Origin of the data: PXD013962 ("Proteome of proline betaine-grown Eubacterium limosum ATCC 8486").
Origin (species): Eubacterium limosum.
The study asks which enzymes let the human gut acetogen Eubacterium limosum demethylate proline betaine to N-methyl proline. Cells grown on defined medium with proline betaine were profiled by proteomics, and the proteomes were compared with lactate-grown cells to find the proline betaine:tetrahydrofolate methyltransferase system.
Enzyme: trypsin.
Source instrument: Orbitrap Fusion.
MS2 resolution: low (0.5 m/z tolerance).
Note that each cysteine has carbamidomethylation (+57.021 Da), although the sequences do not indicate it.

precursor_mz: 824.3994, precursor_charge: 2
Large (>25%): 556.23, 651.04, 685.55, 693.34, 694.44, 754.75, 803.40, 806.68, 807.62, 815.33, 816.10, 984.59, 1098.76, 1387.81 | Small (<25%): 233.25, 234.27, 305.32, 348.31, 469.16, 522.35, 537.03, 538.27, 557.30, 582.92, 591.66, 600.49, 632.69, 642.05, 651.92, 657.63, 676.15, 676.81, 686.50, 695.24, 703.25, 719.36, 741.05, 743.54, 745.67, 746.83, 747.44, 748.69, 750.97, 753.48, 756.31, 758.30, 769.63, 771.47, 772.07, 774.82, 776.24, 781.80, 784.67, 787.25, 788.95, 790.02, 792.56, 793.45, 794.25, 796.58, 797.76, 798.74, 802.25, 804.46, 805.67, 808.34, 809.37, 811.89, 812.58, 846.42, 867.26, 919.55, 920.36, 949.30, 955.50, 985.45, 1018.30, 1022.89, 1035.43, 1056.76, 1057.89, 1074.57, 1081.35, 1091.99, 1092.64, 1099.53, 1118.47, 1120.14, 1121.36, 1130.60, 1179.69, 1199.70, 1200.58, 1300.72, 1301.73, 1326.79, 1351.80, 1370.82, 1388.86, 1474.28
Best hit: FLSTTNYQHSFFR - confident, 99%
Modified residues: none
Formula: C77H106N20O21
Calculated mass: 1646.7841 Da
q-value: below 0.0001
Organism: Eubacterium limosum
Residues the ladder does not order: Y7-Q8, F12-R13
Matched peaks: 233.25 [a_2], 305.32 [y_2-NH3], 348.31 [b_3], 469.16 [y_3], 522.35 [a_5], 556.23 [y_4], 557.30 [y_4 isotope], 600.49 [y_9++], 642.05 [y_10-H2O++], 651.04 [y_10++], 685.55 [y_11-H2O++], 693.34 [y_5], 694.44 [y_11++], 750.97 [y_12++], 815.33 [precursor-H2O++], 955.50 [b_8], 984.59 [y_7], 985.45 [y_7 isotope], 1074.57 [b_9-H2O], 1092.64 [b_9], 1098.76 [y_8], 1179.69 [b_10], 1199.70 [y_9], 1200.58 [y_9 isotope], 1300.72 [y_10], 1301.73 [y_10 isotope], 1326.79 [b_11], 1370.82 [y_11-NH3], 1387.81 [y_11], 1388.86 [y_11 isotope]